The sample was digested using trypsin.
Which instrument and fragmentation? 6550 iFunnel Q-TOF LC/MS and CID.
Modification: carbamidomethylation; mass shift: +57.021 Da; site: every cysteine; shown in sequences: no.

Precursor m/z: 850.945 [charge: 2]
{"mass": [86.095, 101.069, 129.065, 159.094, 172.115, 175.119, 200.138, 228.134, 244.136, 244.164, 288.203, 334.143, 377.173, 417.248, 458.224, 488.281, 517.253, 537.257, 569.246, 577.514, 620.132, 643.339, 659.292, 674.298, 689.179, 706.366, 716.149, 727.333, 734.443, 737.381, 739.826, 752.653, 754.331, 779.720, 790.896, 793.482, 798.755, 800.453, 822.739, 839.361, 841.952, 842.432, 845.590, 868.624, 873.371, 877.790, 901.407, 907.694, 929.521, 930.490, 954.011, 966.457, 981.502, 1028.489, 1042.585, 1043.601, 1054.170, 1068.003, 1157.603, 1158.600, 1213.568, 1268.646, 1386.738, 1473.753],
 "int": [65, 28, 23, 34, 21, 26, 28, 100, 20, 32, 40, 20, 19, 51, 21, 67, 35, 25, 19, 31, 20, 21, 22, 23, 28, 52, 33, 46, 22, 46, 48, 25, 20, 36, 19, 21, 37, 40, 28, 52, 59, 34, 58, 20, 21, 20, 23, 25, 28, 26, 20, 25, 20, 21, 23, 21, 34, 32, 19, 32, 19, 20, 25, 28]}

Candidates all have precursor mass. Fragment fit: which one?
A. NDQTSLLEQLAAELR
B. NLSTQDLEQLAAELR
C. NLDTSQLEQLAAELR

Best fit: B

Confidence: almost certain, 99%
Ions assigned: L/I immonium at 86.095; y1 at 175.119; a2 at 200.138; b2 at 228.134; y2 at 288.203; y3 at 417.248; internal TQDL at 458.224; y4 at 488.281; y11^2 at 643.339; b6 at 659.292; y13^2 at 737.381; y7 at 800.453; p-H2O^2 at 841.952; p-NH3^2 at 842.432; y9 at 1042.585; y10 at 1157.603; y11-NH3 at 1268.646; y12 at 1386.738; y13 at 1473.753